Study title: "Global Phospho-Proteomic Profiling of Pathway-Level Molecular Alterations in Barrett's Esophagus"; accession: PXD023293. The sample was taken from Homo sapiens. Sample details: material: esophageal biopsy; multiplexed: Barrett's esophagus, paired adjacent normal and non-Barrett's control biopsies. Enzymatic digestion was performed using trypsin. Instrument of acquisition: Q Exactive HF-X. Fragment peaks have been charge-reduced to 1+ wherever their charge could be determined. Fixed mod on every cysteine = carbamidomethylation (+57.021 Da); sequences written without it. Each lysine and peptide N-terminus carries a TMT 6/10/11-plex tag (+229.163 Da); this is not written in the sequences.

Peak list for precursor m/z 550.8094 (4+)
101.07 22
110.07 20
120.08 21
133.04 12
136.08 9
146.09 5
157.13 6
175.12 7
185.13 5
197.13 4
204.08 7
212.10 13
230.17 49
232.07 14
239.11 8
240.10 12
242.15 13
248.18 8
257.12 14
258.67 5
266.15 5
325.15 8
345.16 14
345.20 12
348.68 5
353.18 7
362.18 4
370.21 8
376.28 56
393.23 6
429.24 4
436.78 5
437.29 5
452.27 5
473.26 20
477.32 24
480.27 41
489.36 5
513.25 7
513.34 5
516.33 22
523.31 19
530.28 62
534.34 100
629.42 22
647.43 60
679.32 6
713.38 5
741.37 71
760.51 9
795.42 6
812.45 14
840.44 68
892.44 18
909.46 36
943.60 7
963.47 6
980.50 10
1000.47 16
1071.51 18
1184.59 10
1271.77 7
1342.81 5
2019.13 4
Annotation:
mz,ion
376.28,y1
477.32,y2
534.34,y3
647.43,y4
760.51,y5
345.20,b1
473.26,b2
530.28,b3
741.37,b5
840.44,b6
1000.47,b7
1071.51,b8
1184.59,b9
516.33,y3-H2O
258.67,y3-H2O²⁺
629.42,y4-H2O
513.25,b3-NH3
713.38,a5
812.45,a6
157.13,AL-CO internal
185.13,AL internal
204.08,CA-CO internal
212.10,PN internal
232.07,CA internal
242.15,LQ internal
257.12,QQ internal
345.16,CAL internal
370.21,LQQ internal
101.07,Imm-Q
133.04,Imm-C(cam)
230.17,whole tag
First choice: DQGPNVCALQQILGTK
Confidence: 99%
Modified residues: only the fixed ones | Calculated monoisotopic mass: 2199.2087 Da | Backbone bonds with an ion: 13 of 15 | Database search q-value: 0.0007 | Protein match: Periostin (POSTN, Q15063) | Protein's organism: Homo sapiens | Order not fixed by the main ion series: P4-N5